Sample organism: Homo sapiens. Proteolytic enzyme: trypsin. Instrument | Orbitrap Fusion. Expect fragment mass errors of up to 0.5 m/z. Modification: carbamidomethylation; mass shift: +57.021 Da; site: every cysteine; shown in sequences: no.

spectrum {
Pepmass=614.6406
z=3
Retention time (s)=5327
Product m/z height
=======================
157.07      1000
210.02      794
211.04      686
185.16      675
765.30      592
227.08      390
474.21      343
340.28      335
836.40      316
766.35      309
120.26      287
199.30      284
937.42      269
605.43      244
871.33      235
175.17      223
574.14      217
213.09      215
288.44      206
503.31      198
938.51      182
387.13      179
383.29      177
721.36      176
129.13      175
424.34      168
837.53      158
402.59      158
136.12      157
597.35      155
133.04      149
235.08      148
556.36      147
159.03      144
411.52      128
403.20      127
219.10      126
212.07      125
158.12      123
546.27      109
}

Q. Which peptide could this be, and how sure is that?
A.
#1 ALPELYAFTACMWLR	99%

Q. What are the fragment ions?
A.
157.07  a2+ or y1-H2O+
185.16  b2+
765.30  y5+
474.21  y3+
836.40  y6+
766.35  y5+ 13C
120.26  F immonium
937.42  y7+
605.43  y4+
175.17  y1+
288.44  y2+
938.51  y7+ 13C
383.29  y5++ or a4+
837.53  y6+ 13C
136.12  Y immonium
159.03  W immonium

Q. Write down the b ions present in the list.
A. b2.

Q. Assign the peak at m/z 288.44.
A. m/z 288.44 is y2+: the last 2 residues (LR), charge 1+.